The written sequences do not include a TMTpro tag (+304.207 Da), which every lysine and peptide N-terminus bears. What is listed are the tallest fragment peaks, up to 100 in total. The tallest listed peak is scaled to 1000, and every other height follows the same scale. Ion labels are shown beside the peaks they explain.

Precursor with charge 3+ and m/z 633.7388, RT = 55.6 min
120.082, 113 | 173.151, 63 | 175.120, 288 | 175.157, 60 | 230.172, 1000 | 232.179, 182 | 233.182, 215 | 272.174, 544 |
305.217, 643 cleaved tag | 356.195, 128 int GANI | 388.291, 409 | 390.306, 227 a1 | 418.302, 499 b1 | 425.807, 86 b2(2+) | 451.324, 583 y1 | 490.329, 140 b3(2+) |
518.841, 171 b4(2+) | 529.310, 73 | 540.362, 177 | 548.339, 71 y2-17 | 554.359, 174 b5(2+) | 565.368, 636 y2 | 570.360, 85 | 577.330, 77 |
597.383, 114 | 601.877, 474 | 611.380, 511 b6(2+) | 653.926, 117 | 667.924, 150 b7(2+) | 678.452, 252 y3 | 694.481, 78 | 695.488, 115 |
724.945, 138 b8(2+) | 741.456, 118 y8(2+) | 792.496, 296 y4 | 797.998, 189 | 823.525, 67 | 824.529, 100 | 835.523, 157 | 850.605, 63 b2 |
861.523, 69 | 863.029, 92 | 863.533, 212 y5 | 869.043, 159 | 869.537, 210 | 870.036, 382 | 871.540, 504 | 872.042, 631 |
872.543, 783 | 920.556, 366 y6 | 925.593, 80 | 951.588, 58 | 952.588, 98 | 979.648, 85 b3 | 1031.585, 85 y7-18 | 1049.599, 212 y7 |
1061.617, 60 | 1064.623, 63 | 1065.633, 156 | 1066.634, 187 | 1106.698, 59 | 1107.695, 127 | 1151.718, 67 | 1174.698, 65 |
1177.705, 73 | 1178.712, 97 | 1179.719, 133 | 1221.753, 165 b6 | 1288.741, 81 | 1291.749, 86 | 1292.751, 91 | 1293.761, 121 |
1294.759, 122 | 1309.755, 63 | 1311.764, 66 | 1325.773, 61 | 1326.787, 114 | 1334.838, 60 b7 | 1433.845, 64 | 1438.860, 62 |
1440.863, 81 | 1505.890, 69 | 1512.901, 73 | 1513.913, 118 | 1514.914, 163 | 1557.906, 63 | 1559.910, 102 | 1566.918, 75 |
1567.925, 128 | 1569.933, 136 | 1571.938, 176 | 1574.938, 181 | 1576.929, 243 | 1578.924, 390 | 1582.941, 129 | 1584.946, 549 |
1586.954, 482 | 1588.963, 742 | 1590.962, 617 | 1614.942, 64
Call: LKEGANINK [99%]
Mods: only the fixed ones
Formula: C66[13C]21H150N16[15N]6O23
Monoisotopic mass: 1898.1771 Da
Precursor error: +9.2 ppm
Share of listed intensity explained: 30%
Observed mass: 1898.195 Da
Stretches of unproven order: none

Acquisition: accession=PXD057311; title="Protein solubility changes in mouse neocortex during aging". The sample is from Mus musculus. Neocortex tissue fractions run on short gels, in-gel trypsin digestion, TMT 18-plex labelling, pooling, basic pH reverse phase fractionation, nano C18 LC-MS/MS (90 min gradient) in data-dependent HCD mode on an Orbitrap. Digested with trypsin. Instrument used: Orbitrap Exploris 480. Fragmentation used: HCD.